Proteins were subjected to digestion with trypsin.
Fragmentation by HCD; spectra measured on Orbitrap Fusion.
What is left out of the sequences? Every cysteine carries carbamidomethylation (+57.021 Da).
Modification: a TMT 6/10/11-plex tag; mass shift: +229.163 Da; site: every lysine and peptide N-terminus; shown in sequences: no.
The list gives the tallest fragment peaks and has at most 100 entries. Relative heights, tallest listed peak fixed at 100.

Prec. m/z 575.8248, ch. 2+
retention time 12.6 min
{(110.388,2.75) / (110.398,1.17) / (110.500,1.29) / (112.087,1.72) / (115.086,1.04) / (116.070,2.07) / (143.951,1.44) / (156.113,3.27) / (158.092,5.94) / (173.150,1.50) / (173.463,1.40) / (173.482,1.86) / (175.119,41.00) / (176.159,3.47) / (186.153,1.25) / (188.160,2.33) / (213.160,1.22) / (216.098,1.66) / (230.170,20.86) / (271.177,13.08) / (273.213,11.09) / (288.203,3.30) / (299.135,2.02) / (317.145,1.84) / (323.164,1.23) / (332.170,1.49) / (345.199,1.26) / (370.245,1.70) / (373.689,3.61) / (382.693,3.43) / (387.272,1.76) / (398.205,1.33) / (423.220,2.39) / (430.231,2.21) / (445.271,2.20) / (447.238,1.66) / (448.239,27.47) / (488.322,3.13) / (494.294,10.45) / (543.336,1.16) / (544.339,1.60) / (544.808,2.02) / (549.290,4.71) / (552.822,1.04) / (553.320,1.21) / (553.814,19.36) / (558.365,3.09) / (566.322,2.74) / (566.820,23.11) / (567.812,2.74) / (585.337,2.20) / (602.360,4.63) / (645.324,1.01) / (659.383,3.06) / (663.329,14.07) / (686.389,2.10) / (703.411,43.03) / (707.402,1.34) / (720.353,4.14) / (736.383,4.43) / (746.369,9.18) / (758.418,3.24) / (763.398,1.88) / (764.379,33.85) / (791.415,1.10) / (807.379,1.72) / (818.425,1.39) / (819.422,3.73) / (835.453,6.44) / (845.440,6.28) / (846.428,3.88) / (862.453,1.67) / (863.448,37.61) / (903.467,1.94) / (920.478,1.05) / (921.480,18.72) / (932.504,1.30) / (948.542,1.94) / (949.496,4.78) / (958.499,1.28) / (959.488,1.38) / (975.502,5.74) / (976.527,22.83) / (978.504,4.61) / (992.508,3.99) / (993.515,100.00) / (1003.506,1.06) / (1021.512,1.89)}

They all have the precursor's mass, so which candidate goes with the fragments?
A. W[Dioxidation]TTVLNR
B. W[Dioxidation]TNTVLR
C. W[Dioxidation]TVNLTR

B
Matched b and y fragment ions: 6 for A, 12 for B and 6 for C.

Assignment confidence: 90%
Assignments:
m/z 703.41: y6
m/z 175.12: y1
m/z 863.45: b5
m/z 764.38: b4
m/z 448.24: b1
m/z 566.82: parent-H2O(2+)
m/z 976.53: b6
m/z 230.17: tag ion
m/z 663.33: b3
m/z 271.18: y2-NH3
m/z 746.37: b4-H2O
m/z 835.45: a5
m/z 845.44: b5-H2O
m/z 158.09: y1-NH3
m/z 549.29: b2
m/z 602.36: y5
m/z 736.38: a4
m/z 846.43: b5-NH3
m/z 288.20: y2
m/z 488.32: y4
m/z 585.34: y5-NH3
m/z 686.39: y6-NH3
m/z 299.14: internal TNT-H2O
m/z 948.54: a6
m/z 317.15: internal TNT
m/z 387.27: y3
m/z 112.09: immonium R-NH3
m/z 370.25: y3-NH3
m/z 216.10: internal TN
m/z 213.16: internal VL
m/z 645.32: b3-H2O